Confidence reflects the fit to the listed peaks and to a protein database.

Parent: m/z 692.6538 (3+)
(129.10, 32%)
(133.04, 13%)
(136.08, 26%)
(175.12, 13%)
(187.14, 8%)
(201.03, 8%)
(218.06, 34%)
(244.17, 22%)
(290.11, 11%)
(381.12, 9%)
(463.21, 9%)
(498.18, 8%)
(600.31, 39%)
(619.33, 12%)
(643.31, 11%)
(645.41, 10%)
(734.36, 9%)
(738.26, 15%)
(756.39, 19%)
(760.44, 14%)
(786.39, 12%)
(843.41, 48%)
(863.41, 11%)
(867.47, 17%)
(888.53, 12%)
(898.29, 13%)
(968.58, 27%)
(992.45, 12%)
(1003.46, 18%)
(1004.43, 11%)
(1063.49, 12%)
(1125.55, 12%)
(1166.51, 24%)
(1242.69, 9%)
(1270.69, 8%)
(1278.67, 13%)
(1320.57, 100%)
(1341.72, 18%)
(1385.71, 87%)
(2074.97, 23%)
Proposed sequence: KEN[Deamidated]GVNIPC[Carbamidomethyl]AEEDVKC[Carbamidomethyl]GR
Confidence: fair, 70%
Lower-ranked matches: KENGVN[Deamidated]IPC[Carbamidomethyl]AEEDVKC[Carbamidomethyl]GR (speculative, 15%)
Measured neutral mass: 2074.940 Da
Peak assignments for the leading candidate:
(129.10, 32%) ?
(133.04, 13%) imm C(cam)
(136.08, 26%) ?
(175.12, 13%) y1
(187.14, 8%) ?
(201.03, 8%) ?
(218.06, 34%) ?
(244.17, 22%) ?
(290.11, 11%) ?
(381.12, 9%) ?
(463.21, 9%) ?
(498.18, 8%) ?
(600.31, 39%) ?
(619.33, 12%) y5
(643.31, 11%) b6
(645.41, 10%) ?
(734.36, 9%) y6
(738.26, 15%) ?
(756.39, 19%) b7
(760.44, 14%) ?
(786.39, 12%) ?
(843.41, 48%) ?
(863.41, 11%) y7
(867.47, 17%) ?
(888.53, 12%) ?
(898.29, 13%) ?
(968.58, 27%) ?
(992.45, 12%) y8
(1003.46, 18%) ?
(1004.43, 11%) ?
(1063.49, 12%) y9
(1125.55, 12%) ?
(1166.51, 24%) ?
(1242.69, 9%) ?
(1270.69, 8%) ?
(1278.67, 13%) ?
(1320.57, 100%) y11
(1341.72, 18%) ?
(1385.71, 87%) ?
(2074.97, 23%) ?

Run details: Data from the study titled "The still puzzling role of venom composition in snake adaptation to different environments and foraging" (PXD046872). Sample details: material: venom (pooled per species); extract: in-solution tryptic digest (FASP); setting: wild-caught, Amazon rainforest. Proteins were proteolysed with trypsin. Spectra were acquired on Orbitrap Exploris 480.